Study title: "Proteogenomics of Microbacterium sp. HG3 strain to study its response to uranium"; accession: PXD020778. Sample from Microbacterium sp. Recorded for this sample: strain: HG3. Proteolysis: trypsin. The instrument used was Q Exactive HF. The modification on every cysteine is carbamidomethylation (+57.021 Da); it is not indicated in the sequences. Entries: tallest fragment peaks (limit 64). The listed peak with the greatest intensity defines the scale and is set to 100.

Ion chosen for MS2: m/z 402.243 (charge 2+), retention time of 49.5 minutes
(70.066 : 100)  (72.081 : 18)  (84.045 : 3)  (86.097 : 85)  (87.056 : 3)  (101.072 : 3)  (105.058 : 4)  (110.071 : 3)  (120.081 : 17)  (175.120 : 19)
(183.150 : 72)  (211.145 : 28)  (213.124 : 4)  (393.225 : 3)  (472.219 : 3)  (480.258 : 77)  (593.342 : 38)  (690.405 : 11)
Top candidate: LPISFAR [99%]
Modified residues: none; Elemental formula: C38H62N10O9; Share of listed intensity explained: 89%; Backbone bonds with an ion: 4 of 6; Observed mass: 802.471 Da; Order not shown by the fragments: L1-P2, F5-A6
Fragment matches: 175.12 -> y1+; 393.23 -> y3+; 480.26 -> y4+; 593.34 -> y5+; 211.15 -> b2+; 183.15 -> a2+; 70.07 -> Imm-P; 86.10 -> Imm-L/I; 120.08 -> Imm-F